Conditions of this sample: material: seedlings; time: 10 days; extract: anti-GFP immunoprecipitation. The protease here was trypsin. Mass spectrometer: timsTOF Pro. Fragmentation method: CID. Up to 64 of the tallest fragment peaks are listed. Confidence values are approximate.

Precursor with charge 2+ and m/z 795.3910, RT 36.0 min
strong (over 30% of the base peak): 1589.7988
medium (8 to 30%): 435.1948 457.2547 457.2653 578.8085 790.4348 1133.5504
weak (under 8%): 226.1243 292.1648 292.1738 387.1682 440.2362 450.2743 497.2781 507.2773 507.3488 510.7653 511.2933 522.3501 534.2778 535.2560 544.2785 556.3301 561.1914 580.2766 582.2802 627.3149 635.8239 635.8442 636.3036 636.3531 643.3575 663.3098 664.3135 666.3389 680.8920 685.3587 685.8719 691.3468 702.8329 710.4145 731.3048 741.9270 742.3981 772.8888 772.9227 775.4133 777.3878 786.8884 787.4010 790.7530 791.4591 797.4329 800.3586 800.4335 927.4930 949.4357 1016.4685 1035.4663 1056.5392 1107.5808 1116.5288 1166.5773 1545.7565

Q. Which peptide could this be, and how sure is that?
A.
1. (+57.02)-YVDVEHFSVPQGR: fairly high

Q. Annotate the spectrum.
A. a(2) = 292.1738, b(3) = 435.1948, y(4)-NH3 = 440.2362, y(4) = 457.2547, y(5) = 556.3301, y(11)-NH3(2+) = 627.3149, y(11)(2+) = 635.8239, y(6) = 643.3575, b(5) = 663.3098, y(12)(2+) = 685.3587, p-NH3(2+) = 786.8884, y(7) = 790.4348, y(8) = 927.4930, b(8)-H2O = 1016.4685, y(9) = 1056.5392, b(9) = 1133.5504, p = 1589.7988

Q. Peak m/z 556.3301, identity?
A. It is y(5) at m/z 556.3301: the last 5 residues (VPQGR), charge 1+.

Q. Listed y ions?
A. y4, y5, y6, y7, y8, y9, y11 and y12.